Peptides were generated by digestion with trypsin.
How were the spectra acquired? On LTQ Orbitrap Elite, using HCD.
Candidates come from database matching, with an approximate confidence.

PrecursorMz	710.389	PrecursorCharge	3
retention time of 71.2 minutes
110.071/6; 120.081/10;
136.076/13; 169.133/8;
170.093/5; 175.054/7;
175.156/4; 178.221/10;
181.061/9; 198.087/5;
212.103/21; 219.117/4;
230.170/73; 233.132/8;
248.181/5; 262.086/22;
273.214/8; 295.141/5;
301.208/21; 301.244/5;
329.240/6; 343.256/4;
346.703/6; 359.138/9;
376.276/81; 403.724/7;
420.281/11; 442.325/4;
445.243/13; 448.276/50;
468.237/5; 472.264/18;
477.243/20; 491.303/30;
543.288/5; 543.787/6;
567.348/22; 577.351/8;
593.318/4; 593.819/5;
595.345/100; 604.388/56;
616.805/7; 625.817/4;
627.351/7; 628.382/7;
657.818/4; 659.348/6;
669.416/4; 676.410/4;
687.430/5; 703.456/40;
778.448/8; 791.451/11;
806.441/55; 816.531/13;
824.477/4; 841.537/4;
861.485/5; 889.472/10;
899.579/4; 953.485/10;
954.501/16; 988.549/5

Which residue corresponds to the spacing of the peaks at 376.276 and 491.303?
Observed difference: 115.027. Matching residue: aspartate (D). Residue mass: 115.027.

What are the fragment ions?
y1 +K[TMT6plex] 376.276 | y2 +D 491.303 | y3 +L 604.388 | y4 +V 703.456 | b1 +[TMT6plex]-A 301.208 | b2 +F 448.276 | b3 +F 595.345 | b5 +PN 806.441 | y6-CH4SO 899.579 | b6-CH4SO 889.472 | b7-CH4SO 988.549 | a1 273.214 | a2 420.281 | a3 567.348 | a5 778.448 | internal PN 212.103 | internal NM[Oxidation] 262.086 | internal PNM[Oxidation] 359.138 | immonium F 120.081 | intact tag 230.170

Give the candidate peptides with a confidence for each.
{"[TMT6plex]-AFFPNM[Oxidation]VNM[Oxidation]IVLDK[TMT6plex]": "very high, 99%"}

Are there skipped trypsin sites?
Zero.

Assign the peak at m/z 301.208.
m/z 301.208 corresponds to b1, i.e. the first residue (A), charge 1+.

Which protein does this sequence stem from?
Protein-arginine deiminase type-2 (Padi2, Q08642), residues 591 to 604.

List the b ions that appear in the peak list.
b1, b2, b3 and b5.